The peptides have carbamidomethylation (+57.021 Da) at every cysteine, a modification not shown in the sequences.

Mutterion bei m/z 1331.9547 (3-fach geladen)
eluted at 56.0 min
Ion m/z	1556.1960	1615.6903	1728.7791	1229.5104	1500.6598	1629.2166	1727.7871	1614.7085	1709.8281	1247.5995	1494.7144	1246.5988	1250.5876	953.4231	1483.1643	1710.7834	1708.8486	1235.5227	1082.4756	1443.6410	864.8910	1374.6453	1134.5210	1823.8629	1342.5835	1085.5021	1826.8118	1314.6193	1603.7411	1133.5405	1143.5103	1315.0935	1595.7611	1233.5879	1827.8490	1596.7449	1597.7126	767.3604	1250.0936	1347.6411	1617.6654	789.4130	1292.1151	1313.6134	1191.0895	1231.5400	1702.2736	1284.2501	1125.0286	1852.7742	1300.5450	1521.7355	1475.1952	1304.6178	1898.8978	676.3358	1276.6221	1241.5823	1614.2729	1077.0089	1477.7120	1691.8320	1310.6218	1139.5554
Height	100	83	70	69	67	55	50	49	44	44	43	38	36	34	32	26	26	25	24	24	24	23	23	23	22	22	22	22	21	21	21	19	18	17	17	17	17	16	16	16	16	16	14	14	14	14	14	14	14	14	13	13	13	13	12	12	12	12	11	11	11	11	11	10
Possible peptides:
#1 DGKFEVLNDDITFTIDGNTAVLN[Deamidated]GTIM[Oxidation]EGETQEDFK, 95%
Elemental formula: C172H265N41O66S
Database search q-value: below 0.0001
Source protein: Lipocalin-like domain-containing protein (CTI18_04615, A0A2G8IAY5)
Residues the ladder does not order: D1-V6, N8-I11, G17-T19, G29-E30, T31-K36
Fragment annotation:
| m/z | ion |
|---|---|
| 767.3604 | y6 |
| 953.4231 | y8 +GE |
| 1082.4756 | y9 +E |
| 1229.5104 | y10 +M[Oxidation] |
| 1342.5835 | y11 +I |
| 1443.6410 | y12 +T |
| 1500.6598 | y13 +G |
| 1615.6903 | y14 +N[Deamidated] |
| 1728.7791 | y15 +L |
| 864.8910 | y15^2 |
| 1827.8490 | y16 +V |
| 1898.8978 | y17 +A |
| 1143.5103 | y21^2 |
| 1250.5876 | y23^2 +TI |
| 1374.6453 | y25^2 +TF |
| 676.3358 | b6 |
| 789.4130 | b7 +L |
| 1246.5988 | b11 |
| 1347.6411 | b12 +T |
| 1494.7144 | b13 +F |
| 1595.7611 | b14 +T |
| 1708.8486 | b15 +I |
| 1823.8629 | b16 +D |
| 1133.5405 | b21^2 |
| 1247.5995 | b23^2 +LN[Deamidated] |
| 1614.2729 | b30^2 |
| 1710.7834 | y15-H2O |
| 1077.0089 | y20-H2O^2 |
| 1134.5210 | y21-H2O^2 |
| 1241.5823 | y23-H2O^2 |
| 1315.0935 | y24-H2O^2 |
| 1477.7120 | b13-NH3 |
| 1691.8320 | b15-NH3 |
| 1125.0286 | b21-NH3^2 |
| 1310.6218 | p-CH4SO^3 |

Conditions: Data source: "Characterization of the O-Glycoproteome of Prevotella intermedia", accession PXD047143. Sample source (organism): Prevotella intermedia ATCC 25611 = DSM 20706. Recorded for this sample: strain: ATCC 25611. Proteolysis was carried out with trypsin. The peptides were measured on Orbitrap Fusion Lumos.